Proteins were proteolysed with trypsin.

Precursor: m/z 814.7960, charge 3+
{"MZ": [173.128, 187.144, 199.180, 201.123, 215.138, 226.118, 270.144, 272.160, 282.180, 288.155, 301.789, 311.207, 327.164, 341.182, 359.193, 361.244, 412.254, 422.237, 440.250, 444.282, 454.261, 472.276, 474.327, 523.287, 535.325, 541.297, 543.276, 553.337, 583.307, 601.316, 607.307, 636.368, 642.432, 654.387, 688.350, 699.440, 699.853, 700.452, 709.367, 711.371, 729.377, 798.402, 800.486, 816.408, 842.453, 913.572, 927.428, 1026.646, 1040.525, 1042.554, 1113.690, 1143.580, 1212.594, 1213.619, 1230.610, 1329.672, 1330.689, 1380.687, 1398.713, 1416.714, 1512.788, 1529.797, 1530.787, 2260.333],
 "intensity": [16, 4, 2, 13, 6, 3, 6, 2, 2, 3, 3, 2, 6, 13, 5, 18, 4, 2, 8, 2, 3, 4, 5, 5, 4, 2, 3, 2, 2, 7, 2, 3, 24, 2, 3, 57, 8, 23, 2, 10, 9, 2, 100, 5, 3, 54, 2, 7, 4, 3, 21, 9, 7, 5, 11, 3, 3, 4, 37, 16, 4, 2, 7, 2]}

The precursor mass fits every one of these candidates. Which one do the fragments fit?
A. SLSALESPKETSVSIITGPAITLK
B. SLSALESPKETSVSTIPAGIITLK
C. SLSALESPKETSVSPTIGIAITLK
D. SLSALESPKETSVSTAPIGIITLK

Selected: A, SLSALESPKETSVSIITGPAITLK. Matched b and y ions per candidate: 19 for A, 15 for B, 15 for C and 15 for D.

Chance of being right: 99%
Fragment matches:
a2	173.128
int. IT-CO	187.144
b2	201.123
int. IT	215.138
int. GPA	226.118
b3-H2O	270.144
int. LSA	272.160
int. PAI	282.180
b3	288.155
int. TGPA	327.164
b4-H2O	341.182
b4	359.193
y3	361.244
a5	444.282
b5-H2O	454.261
b5	472.276
y4	474.327
int. PKETS	543.276
b6-H2O	583.307
b6	601.316
b12-NH3^2+	607.307
b7	688.350
y7	699.440
b14-H2O^2+	699.853
y8	800.486
y9	913.572
y10	1026.646
b10	1042.554
y11	1113.690
b11	1143.580
b12-H2O	1212.594
b12	1230.610
b13	1329.672
b14-H2O	1398.713
b14	1416.714
b15-NH3	1512.788
b15	1529.797